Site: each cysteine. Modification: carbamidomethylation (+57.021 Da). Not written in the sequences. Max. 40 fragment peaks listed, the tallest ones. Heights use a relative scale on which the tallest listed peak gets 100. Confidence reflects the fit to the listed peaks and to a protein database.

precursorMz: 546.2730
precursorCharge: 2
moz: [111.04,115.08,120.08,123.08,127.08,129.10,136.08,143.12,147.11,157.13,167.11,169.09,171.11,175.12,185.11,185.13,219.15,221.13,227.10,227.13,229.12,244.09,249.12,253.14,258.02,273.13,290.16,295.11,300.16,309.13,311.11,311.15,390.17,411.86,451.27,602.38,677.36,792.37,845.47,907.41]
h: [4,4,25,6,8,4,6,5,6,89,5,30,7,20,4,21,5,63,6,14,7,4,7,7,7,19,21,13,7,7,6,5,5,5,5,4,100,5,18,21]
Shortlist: {"ALDDPEYIR": "98%"}
Modified residues: none; Precursor mass error: +1.8 ppm; Backbone bonds with an ion: 5 of 8
Fragment matches: 677.36 is y5; 157.13 is a2; 185.13 is b2; 907.41 is y7; 175.12 is y1; 300.16 is b3; 229.12 is int. LD; 227.10 is int. PE; 136.08 is immonium Y; 390.17 is int. PEY; 792.37 is y6; 451.27 is y3

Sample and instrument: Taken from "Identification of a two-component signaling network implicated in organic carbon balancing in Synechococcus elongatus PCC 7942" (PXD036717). Material from Synechococcus elongatus PCC 7942 = FACHB-805 was analysed. Conditions of this sample: strain: PCC 7942; material: cells; genotype: sucrose export strain (CscB-SPS); extract: streptavidin-enriched biotinylated proteins; comparison: ManS-APEX2 bait versus parent strain without fusion. Digestion of the proteins employed trypsin. MS used: Q Exactive. Fragment m/z values are singly charged equivalents where a charge could be assigned, and as recorded otherwise.